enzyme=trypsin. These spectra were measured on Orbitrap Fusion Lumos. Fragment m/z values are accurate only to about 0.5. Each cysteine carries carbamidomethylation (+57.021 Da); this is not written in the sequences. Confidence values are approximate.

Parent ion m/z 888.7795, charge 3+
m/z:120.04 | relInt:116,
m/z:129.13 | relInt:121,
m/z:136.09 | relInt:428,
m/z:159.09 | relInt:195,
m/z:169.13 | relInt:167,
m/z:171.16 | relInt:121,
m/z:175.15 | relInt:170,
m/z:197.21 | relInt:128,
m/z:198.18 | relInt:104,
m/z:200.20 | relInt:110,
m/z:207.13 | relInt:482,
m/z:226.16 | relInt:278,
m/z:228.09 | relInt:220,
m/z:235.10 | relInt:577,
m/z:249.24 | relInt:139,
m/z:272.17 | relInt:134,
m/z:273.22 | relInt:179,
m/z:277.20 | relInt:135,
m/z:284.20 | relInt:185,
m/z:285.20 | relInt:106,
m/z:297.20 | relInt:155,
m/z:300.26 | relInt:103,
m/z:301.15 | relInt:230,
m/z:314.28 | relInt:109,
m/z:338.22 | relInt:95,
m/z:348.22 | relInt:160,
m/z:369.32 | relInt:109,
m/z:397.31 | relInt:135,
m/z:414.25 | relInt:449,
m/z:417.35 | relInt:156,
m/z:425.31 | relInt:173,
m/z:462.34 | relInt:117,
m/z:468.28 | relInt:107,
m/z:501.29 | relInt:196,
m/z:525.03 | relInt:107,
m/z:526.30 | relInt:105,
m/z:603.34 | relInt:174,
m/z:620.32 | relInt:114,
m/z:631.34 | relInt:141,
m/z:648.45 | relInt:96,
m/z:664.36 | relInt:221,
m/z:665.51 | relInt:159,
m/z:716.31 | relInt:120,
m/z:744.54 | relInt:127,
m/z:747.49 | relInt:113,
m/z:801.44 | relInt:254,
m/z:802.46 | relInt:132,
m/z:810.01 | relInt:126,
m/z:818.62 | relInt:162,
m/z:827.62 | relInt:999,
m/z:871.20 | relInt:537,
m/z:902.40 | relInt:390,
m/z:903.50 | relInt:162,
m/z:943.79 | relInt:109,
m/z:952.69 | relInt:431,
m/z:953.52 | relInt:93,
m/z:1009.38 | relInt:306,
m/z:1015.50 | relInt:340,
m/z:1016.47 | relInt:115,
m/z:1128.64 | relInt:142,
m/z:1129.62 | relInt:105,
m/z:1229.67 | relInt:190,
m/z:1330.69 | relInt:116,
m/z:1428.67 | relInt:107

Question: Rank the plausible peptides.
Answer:
#1 AYLNWLYSPQAQTIITHYYYR (confidence 99%)

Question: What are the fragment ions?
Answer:
| m/z | ion |
|---|---|
| 136.09 | imm. Y |
| 159.09 | imm. W |
| 175.15 | y1+ |
| 207.13 | a2+ |
| 235.10 | b2+ |
| 338.22 | y2+ |
| 348.22 | b3+ |
| 462.34 | b4+ |
| 501.29 | y3+ |
| 620.32 | a5+ |
| 631.34 | b5-NH3+ |
| 648.45 | b5+ |
| 664.36 | y4+ |
| 801.44 | y5+ |
| 802.46 | y5+ isotope |
| 818.62 | y13-H2O++ |
| 827.62 | y13++ |
| 871.20 | y14++ |
| 902.40 | y6+ |
| 903.50 | y6+ isotope |
| 952.69 | y15++ |
| 1009.38 | y16++ |
| 1015.50 | y7+ |
| 1016.47 | y7+ isotope |
| 1128.64 | y8+ |
| 1129.62 | y8+ isotope |
| 1229.67 | y9+ |
| 1428.67 | y11+ |